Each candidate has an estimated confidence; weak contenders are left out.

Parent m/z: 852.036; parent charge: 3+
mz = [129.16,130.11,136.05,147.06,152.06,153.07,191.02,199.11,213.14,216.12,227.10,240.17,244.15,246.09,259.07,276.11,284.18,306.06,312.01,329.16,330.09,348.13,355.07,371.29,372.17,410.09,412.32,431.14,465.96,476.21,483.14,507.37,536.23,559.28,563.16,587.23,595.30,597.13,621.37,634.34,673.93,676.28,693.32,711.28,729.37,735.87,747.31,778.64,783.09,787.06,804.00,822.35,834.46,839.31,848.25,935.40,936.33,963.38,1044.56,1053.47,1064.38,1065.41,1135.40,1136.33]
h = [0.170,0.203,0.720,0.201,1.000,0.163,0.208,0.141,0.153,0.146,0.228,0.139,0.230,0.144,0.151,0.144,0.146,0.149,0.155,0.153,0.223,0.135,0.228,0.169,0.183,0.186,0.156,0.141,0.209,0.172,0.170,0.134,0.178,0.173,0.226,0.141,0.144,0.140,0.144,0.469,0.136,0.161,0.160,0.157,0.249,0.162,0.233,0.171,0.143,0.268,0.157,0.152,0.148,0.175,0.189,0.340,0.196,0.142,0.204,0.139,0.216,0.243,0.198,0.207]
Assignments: [(276.11, "y2"), (476.21, "y4"), (563.16, "y5"), (634.34, "y6"), (747.31, "y7"), (848.25, "y8"), (935.40, "y9"), (1064.38, "y10"), (1135.40, "y11"), (259.07, "y2-NH3"), (711.28, "b7-H3PO4"), (839.31, "b8-H3PO4"), (1065.41, "b10-H3PO4"), (597.13, "b11-H3PO4^2")]
Potential peptides:
1) ETQS(+79.97)PADQPEQQAESTLASAETR: 0.85
2) ET(+79.97)QSPADQPEQQAESTLASAETR: 0.15
The doubt is over which residue is modified.
Theoretical neutral mass: 2553.0868 Da
Matched intensity: 23%
Source protein: Zinc finger protein 106 (Znf106, O88466)
Organism: Mus musculus
Observed mass: 2553.086 Da
Order not fixed by the main ion series: E1-Q12, A20-E21, T22-R23

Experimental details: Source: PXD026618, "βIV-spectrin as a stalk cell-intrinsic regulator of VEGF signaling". The sample originates from Mus musculus. The sample: material: endothelial cells; extract: phosphopeptide enrichment, TiO2. The instrument used was Orbitrap Fusion Lumos. The fragment scans are low resolution (about ±0.5 m/z).